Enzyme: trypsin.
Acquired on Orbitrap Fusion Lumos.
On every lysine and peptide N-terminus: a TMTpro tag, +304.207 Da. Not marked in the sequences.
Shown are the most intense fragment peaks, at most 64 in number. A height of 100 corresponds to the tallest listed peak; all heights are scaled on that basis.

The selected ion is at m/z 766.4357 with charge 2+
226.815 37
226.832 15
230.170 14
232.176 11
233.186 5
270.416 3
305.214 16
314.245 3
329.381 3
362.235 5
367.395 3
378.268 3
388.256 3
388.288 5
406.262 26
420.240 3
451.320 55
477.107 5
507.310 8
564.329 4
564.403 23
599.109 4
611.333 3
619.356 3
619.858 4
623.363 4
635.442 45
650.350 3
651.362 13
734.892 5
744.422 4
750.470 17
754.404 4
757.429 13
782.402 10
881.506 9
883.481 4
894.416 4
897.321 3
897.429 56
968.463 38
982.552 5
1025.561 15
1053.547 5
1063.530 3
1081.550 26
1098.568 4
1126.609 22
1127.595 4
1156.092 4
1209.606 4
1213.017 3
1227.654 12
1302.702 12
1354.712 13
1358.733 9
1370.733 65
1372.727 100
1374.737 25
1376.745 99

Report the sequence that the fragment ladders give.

For precursor m/z 766.4357 and charge 2+: neutral mass 1530.857 Da.

Start at 19.018 (water plus a proton) and follow the y series from the C-terminus:
y1 451.320: +432.302 = K(+304.21)
y2 564.403: +113.083 = L/I
y3 635.442: +71.039 = A
y4 750.470: +115.028 = D
y5 881.506: +131.036 = M
y7 1025.561: +144.055 = a gap that could be G + S
y8 1126.609: +101.048 = T
Delta mass, final y ion to intact peptide (MH+): 405.26 = T with the terminal +304.21

Beginning at a proton (1.007), read the b ions from the N-terminus:
b1 406.262: +405.255 = T with the terminal +304.21
b2 507.310: +101.048 = T
b3 564.329: +57.019 = G
b4 651.362: +87.033 = S
b5 782.402: +131.040 = M
b6 897.429: +115.027 = D
b7 968.463: +71.034 = A
b8 1081.550: +113.087 = L/I
Between the last b ion and the whole peptide (MH+ - H2O): 432.30 = K(+304.21)

The match is the peptide TTGSMDALK. Its calculated mass is 1530.857 Da. The ladders do not distinguish L from I.

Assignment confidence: 99%
Fragment ions: tag ion (305.214) | a1 (378.268) | b1 (406.262) | y1 (451.320) | b2 (507.310) | b3 (564.329) | y2 (564.403) | a4 (623.363) | y3 (635.442) | b4 (651.362) | y4 (750.470) | a5 (754.404) | precursor-18^2 (757.429) | b5 (782.402) | y5 (881.506) | b6 (897.429) | b7 (968.463) | y7 (1025.561) | b8-18 (1063.530) | b8 (1081.550) | y8 (1126.609)